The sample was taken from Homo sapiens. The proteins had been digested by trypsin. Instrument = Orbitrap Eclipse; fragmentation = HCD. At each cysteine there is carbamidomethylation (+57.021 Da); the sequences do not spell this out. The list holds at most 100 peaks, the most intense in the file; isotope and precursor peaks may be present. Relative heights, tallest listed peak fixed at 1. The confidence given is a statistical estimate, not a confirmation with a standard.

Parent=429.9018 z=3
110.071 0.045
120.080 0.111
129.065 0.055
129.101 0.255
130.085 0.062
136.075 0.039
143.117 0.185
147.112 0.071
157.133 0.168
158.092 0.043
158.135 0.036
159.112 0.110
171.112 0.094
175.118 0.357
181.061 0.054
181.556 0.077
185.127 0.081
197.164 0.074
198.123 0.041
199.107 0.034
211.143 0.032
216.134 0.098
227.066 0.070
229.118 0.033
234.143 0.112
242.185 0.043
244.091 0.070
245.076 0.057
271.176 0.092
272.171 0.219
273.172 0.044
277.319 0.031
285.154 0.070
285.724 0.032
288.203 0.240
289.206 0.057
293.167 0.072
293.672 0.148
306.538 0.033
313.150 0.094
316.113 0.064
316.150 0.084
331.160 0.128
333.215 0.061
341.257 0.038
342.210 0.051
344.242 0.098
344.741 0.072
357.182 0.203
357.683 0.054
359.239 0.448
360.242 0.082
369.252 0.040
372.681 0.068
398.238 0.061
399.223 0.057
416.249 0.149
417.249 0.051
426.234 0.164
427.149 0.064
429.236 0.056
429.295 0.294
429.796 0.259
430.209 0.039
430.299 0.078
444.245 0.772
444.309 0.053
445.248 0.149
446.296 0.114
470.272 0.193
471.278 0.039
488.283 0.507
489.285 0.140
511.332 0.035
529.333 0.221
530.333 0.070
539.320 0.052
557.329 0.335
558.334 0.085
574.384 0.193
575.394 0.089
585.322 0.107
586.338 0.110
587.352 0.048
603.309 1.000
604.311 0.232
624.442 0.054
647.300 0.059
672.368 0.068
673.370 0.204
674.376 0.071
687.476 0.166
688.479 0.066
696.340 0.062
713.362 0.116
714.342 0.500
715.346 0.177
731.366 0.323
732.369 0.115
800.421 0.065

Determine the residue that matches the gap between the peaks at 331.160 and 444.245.
The separation is 113.085, consistent with leucine or isoleucine (L/I) at residue mass 113.084.

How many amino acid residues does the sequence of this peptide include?
11 residues long.

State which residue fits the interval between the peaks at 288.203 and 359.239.
The residue matching the gap of 71.036 is alanine (A), residue mass 71.037.

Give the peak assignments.
175.118 = y1 +R, 288.203 = y2 +L, 359.239 = y3 +A, 488.283 = y4 +E, 603.309 = y5 +D, 731.366 = y6 +Q, 216.134 = b2 +KS, 331.160 = b3 +D, 444.245 = b4 +L, 557.329 = b5 +I, 800.421 = b7 +QD, 158.092 = y1-NH3, 271.176 = y2-NH3, 342.210 = y3-NH3, 470.272 = y4-H2O, 713.362 = y6-H2O, 714.342 = y6-NH3, 357.182 = y6-H2O++, 198.123 = b2-H2O, 199.107 = b2-NH3, 313.150 = b3-H2O, 426.234 = b4-H2O, 539.320 = b5-H2O, 416.249 = a4, 529.333 = a5, 157.133 = internal-AL-CO, 185.127 = internal-AL, 227.066 = internal-DE-H2O, 229.118 = internal-DL, 244.091 = internal-QD, 245.076 = internal-DE, 316.113 = internal-DEA, 316.150 = internal-SDL, 429.236 = internal-SDLI, 158.135 = internal-AL-CO iso1, 289.206 = y2 iso1, 357.683 = y6-H2O++ iso1, 360.242 = y3 iso1, 417.249 = a4 iso1, 445.248 = b4 iso1, 471.278 = y4-H2O iso1, 489.285 = y4 iso1, 530.333 = a5 iso1, 558.334 = b5 iso1, 604.311 = y5 iso1, 715.346 = y6-NH3 iso1, 732.369 = y6 iso1

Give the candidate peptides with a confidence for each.
KSDLIQDEALR
Assignment confidence: 99%
Also possible: none

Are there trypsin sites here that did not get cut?
The enzyme failed to cut after K1, giving a count of 1.